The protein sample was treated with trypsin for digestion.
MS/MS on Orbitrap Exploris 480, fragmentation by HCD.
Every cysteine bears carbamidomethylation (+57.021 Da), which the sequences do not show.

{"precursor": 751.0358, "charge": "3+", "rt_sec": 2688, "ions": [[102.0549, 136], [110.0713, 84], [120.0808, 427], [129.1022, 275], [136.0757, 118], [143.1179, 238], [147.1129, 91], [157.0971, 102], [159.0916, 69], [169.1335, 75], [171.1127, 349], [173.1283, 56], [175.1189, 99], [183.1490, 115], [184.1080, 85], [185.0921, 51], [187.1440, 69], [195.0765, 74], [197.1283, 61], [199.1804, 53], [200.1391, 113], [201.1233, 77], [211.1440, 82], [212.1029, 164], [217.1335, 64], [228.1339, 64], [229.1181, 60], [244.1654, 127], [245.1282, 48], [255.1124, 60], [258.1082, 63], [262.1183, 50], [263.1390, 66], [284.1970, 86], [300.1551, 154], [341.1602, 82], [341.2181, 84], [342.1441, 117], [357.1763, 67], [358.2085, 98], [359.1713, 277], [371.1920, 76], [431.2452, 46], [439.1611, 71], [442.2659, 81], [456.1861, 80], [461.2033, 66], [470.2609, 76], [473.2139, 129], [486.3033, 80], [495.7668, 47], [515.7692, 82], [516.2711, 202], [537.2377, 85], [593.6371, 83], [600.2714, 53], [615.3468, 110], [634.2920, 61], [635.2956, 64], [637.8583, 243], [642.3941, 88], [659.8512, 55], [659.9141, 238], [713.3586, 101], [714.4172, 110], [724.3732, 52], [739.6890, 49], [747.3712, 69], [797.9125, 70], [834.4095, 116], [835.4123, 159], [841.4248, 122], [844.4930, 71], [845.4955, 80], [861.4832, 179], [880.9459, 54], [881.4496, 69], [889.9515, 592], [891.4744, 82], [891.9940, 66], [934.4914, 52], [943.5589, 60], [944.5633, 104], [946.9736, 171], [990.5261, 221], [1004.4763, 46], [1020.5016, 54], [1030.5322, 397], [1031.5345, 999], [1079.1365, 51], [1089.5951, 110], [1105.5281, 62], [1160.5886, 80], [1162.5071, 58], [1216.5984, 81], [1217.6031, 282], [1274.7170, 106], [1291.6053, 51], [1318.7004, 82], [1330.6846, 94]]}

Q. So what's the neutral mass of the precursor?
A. First m/z − 1.00728, then × 3: 2250.086 Da.

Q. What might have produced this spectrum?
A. {"NPFNPSFETGAVEFVEKNPK": "99%"}

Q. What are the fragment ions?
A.
Imm-E	102.0549
Imm-F	120.0808
y1-H2O+	129.1022
y1+	147.1129
a2+	184.1080
b2-NH3+	195.0765
b2+	212.1029
internal GAV	228.1339
y2+	244.1654
internal AVE	300.1551
b3-H2O+	341.1602
b3-NH3+	342.1441
internal GAVE	357.1763
y3+	358.2085
b3+	359.1713
y7++	431.2452
b4-NH3+	456.1861
internal PSFE	461.2033
b4+	473.2139
y4+	486.3033
y8++	495.7668
y5+	615.3468
y12++	659.8512
y6+	714.4172
y13++	724.3732
y14++	797.9125
y15++	841.4248
y7+	861.4832
y16-H2O++	880.9459
y16-H2O++ isotope	881.4496
y16++	889.9515
y17++	946.9736
y8+	990.5261
b18++	1004.4763
y18++	1020.5016
y9+	1089.5951
b11+	1162.5071
y12+	1318.7004

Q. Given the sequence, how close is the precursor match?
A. Expected m/z 751.0392; deviation -4.5 ppm.

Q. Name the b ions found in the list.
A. b2, b3, b4, b11 and b18.